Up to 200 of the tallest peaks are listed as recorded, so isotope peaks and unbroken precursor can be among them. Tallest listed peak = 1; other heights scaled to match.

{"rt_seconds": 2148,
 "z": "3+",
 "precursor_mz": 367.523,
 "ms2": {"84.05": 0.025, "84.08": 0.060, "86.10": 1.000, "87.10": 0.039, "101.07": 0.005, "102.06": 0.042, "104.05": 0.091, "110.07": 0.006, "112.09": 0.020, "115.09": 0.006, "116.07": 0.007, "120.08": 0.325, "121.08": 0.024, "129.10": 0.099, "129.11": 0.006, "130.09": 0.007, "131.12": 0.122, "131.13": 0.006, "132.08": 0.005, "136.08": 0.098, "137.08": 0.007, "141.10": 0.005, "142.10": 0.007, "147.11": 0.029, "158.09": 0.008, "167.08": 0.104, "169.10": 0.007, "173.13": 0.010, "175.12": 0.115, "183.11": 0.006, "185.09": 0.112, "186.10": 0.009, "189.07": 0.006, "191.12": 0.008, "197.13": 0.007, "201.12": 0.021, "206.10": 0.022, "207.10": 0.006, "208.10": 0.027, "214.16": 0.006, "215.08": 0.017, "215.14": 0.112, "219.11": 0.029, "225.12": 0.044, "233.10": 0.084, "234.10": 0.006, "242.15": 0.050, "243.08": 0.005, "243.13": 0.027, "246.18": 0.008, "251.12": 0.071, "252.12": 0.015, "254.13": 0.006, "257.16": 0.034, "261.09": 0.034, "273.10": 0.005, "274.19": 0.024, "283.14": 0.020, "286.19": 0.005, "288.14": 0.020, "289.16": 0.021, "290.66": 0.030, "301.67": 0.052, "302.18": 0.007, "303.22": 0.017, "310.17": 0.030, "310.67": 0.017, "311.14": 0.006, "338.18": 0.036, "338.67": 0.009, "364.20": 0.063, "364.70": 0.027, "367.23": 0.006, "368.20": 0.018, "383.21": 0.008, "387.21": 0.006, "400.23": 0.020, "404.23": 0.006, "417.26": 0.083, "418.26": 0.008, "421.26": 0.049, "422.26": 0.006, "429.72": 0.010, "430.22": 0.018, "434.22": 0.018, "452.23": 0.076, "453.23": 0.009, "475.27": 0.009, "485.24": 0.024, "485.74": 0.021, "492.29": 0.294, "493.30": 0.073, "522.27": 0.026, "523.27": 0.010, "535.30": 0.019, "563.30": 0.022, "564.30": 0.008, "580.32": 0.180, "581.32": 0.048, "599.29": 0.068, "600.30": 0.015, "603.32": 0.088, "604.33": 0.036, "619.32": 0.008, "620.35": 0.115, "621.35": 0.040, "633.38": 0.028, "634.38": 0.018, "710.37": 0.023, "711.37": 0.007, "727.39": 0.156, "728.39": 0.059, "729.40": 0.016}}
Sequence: IEMFYNRK
ID confidence: near certain, 99%
Modified residues: none
Elemental formula: C50H77N13O13S
Monoisotopic mass: 1099.5485 Da
Explained intensity: 59%
Neutral mass: 1099.547 Da
Fragment matches: 84.05 = imm E-H2O | 84.08 = imm K-NH3 | 86.10 = imm L/I | 87.10 = imm L/I isotope | 102.06 = imm E | 104.05 = imm M | 112.09 = imm R-NH3 | 120.08 = imm F | 121.08 = imm F isotope | 129.10 = y_1-H2O | 129.11 = imm R | 130.09 = y_1-NH3 | 136.08 = imm Y | 137.08 = imm Y isotope | 147.11 = y_1 | 215.14 = a_2 | 225.12 = b_2-H2O | 233.10 = internal EM-CO | 234.10 = internal EM-CO isotope | 243.08 = internal EM-H2O | 243.13 = b_2 | 261.09 = internal EM | 283.14 = internal FY-CO | 286.19 = y_2-NH3 | 290.66 = y_4++ | 303.22 = y_2 | 311.14 = internal FY | 364.20 = y_5++ | 364.70 = y_5++ isotope | 400.23 = y_3-NH3 | 417.26 = y_3 | 418.26 = y_3 isotope | 429.72 = y_6++ | 434.22 = internal YNR | 485.24 = y_7-H2O++ | 485.74 = y_7-H2O++ isotope | 563.30 = y_4-NH3 | 564.30 = y_4-NH3 isotope | 580.32 = y_4 | 581.32 = y_4 isotope | 710.37 = y_5-NH3 | 711.37 = y_5-NH3 isotope | 727.39 = y_5 | 728.39 = y_5 isotope | 729.40 = y_5 2nd isotope

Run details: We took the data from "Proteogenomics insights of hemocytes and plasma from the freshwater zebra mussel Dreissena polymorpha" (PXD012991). Sample: Dreissena polymorpha. Enzymatic digestion was performed using trypsin. Spectra from Q Exactive.